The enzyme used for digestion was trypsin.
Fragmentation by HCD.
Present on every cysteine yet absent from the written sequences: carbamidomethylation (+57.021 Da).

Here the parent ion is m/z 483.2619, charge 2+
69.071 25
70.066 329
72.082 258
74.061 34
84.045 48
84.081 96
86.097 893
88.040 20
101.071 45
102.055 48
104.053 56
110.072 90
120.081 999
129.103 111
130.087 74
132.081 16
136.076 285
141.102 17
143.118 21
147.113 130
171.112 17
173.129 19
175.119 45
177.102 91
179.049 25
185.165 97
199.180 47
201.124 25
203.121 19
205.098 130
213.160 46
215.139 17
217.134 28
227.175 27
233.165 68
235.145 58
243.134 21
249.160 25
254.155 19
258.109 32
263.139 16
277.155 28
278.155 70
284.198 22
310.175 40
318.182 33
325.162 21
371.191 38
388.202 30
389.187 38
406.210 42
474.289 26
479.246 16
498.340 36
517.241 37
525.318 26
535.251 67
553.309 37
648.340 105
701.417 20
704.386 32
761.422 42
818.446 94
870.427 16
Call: FGLIEQMK (high)
Molecular formula: C44H72N10O12S
Share of listed intensity explained: 65%
Neutral mass: 964.509 Da
Order not shown by the fragments: none
Assigned peaks:
84.045 Imm-E-H2O
84.081 Imm-K-NH3
86.097 Imm-L/I
101.071 Imm-Q
102.055 Imm-E
104.053 Imm-M
120.081 Imm-F
129.103 y_1-H2O
130.087 y_1-NH3
143.118 internal GL-CO
147.113 y_1
171.112 internal GL
177.102 a_2
199.180 internal LI-CO
205.098 b_2
215.139 internal IE-CO
227.175 internal LI
243.134 internal IE
258.109 internal EQ
278.155 y_2
284.198 internal GLI
318.182 b_3
371.191 internal IEQ
388.202 y_3-H2O
389.187 y_3-NH3
406.210 y_3
517.241 y_4-H2O
535.251 y_4
648.340 y_5
761.422 y_6
818.446 y_7